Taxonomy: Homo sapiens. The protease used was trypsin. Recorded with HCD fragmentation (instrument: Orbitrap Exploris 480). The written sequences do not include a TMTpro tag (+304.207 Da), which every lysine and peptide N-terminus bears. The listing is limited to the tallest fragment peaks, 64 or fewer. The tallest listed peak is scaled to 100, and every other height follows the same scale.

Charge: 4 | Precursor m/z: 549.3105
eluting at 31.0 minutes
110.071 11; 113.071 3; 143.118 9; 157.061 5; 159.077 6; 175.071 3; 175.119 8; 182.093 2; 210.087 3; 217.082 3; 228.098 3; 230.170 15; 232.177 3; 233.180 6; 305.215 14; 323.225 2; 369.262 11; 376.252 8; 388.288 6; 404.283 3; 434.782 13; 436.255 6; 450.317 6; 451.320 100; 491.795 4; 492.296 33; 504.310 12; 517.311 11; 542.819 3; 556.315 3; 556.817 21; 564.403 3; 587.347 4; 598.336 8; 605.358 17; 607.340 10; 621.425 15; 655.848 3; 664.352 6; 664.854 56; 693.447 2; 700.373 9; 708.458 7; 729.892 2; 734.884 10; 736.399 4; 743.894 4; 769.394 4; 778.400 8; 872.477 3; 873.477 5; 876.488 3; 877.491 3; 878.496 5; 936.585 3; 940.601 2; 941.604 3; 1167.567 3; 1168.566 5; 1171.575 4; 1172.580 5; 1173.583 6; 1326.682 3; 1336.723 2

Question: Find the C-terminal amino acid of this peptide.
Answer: Lysine (K)

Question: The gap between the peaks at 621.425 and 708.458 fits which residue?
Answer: Subtraction gives 87.033, which matches the residue mass of serine (S) (87.032).

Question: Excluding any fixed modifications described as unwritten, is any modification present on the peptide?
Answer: Nope.

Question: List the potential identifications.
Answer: KMDETDASSAVK - confident, 99%

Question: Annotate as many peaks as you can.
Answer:
y1: 451.320
b6^2+: 664.854
b3^2+: 492.296
b4^2+: 556.817
y3: 621.425
whole tag: 305.215
b2^2+: 434.782
b1^2+: 369.262
b8-H2O^2+: 734.884
b5^2+: 607.340
b7^2+: 700.373
b9-H2O^2+: 778.400
b5-H2O^2+: 598.336
y4: 708.458
int(AS): 159.077
int(SS-H2O): 157.061
b8^2+: 743.894
int(TD): 217.082
b6-H2O^2+: 655.848
y10: 1326.682
int(SS): 175.071

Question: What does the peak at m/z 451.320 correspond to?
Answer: The ion at m/z 451.320 is y1, corresponding to the last residue (K), charge 1+.